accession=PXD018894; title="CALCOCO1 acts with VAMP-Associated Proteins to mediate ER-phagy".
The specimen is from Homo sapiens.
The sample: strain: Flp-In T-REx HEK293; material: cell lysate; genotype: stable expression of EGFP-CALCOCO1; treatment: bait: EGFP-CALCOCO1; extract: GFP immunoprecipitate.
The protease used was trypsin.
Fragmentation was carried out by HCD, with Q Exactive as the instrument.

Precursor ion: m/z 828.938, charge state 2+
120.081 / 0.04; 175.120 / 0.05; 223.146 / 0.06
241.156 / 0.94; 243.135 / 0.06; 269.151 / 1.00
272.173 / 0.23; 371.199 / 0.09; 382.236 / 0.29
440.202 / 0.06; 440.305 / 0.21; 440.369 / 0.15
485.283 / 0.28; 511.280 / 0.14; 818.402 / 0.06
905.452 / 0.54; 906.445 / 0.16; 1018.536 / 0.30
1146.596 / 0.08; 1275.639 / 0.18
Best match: (+26.02)-ELLEQISAFDNVPR, 0.90
Modifications: an acetaldehyde adduct on the N-terminus
Theoretical neutral mass: 1655.8519 Da
Intensity explained: 84%
Taxon: Homo sapiens
Residues the ladder does not order: E1-L2, S7-D10, N11-V12
Explained peaks: 175.120 y1, 272.173 y2, 485.283 y4, 905.452 y8, 1018.536 y9, 1146.596 y10, 1275.639 y11, 269.151 b2, 382.236 b3, 511.280 b4, 241.156 a2, 243.135 int. LE, 120.081 F immonium